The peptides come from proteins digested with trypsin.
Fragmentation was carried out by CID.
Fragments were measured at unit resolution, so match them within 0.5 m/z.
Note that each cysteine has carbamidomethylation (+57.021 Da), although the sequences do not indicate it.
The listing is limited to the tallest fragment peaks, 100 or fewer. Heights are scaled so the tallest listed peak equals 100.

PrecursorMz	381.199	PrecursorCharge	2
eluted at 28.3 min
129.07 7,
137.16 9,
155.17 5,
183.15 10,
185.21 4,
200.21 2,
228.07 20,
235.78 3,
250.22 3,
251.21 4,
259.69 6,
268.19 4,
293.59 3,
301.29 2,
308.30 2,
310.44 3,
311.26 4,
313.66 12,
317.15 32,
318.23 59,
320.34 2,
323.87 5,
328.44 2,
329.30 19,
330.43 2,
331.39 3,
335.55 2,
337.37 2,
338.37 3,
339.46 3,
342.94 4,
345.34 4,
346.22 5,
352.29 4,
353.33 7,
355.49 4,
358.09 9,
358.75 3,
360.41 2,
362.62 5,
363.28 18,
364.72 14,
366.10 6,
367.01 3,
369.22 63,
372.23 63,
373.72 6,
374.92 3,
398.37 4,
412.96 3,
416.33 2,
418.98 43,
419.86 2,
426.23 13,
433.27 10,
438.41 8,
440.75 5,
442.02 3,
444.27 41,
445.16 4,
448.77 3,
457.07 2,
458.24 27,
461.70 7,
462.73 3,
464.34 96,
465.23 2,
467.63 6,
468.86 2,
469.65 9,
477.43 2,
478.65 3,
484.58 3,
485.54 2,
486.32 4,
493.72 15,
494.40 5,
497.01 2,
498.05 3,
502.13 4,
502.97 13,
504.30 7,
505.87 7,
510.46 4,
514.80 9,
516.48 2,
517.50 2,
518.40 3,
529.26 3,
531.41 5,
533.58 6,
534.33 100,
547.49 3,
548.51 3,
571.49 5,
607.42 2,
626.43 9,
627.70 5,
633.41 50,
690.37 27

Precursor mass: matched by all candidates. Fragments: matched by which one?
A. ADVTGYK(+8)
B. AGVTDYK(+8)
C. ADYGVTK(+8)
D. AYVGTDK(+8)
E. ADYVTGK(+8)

(B)
How many b and y ions match? 7 for A, 13 for B, 6 for C, 4 for D and 6 for E.

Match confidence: 99%
Fragment annotation: 155.17 is y1 +K(+8), 318.23 is y2 +Y, 433.27 is y3 +D, 534.33 is y4 +T, 633.41 is y5 +V, 317.15 is y5++, 690.37 is y6 +G, 129.07 is b2 +AG, 228.07 is b3 +V, 329.30 is b4 +T, 444.27 is b5 +D, 607.42 is b6 +Y, 137.16 is y1-H2O, 311.26 is b4-H2O, 426.23 is b5-H2O, 200.21 is a3, 372.23 is parent-H2O++, 445.16 is b5 M+1